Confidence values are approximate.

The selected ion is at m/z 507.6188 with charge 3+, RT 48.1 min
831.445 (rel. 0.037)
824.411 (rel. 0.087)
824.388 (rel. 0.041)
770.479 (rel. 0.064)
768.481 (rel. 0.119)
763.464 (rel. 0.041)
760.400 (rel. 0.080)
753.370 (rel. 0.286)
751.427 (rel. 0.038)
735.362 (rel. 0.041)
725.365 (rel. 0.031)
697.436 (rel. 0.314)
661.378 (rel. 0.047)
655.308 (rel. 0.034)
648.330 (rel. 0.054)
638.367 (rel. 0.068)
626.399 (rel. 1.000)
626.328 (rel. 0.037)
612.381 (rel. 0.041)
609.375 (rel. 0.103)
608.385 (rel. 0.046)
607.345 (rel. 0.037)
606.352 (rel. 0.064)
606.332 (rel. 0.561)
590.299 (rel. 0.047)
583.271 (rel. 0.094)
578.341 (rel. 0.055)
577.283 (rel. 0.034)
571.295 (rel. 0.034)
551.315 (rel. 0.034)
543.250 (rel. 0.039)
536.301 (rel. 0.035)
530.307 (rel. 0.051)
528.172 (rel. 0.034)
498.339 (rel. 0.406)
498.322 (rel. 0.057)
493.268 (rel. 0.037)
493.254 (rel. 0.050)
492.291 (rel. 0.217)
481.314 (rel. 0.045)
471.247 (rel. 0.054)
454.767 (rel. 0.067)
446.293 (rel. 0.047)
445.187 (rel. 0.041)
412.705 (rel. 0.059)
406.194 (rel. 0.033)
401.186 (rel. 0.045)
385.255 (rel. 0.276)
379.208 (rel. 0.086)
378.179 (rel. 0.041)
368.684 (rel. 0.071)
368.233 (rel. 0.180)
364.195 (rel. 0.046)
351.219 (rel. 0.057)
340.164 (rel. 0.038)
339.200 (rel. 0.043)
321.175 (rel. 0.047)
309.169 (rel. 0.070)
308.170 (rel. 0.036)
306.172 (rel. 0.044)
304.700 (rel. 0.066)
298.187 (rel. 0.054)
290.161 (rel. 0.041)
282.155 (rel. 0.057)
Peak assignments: y3 (385.255); y4 (498.339); y5 (626.399); y6 (697.436); y7 (768.481); y12 2+ (607.345); b3 (308.170); b4 (379.208); b5 (492.291); b7 (606.332); b8 (753.370); b9 (824.411); b9 2+ (412.705); y3-NH3 (368.233); y4-NH3 (481.314); y5-NH3 (609.375); b3-H2O (290.161); b8-H2O (735.362); b10-CH4SO (831.445); a7 (578.341); int(QIP) (339.200)
Call: GIHAIGGM(ox)AAQIPIR, probability 0.99
PTMs: oxidation on M8; Monoisotopic mass: 1519.8293 Da; Error: +3.4 ppm; Bond coverage: 9 of 14; Measured neutral mass: 1519.835 Da

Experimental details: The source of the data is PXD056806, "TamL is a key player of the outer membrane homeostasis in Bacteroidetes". This sample is of Flavobacterium johnsoniae origin. The peptides result from digestion with trypsin. Spectra from timsTOF Pro.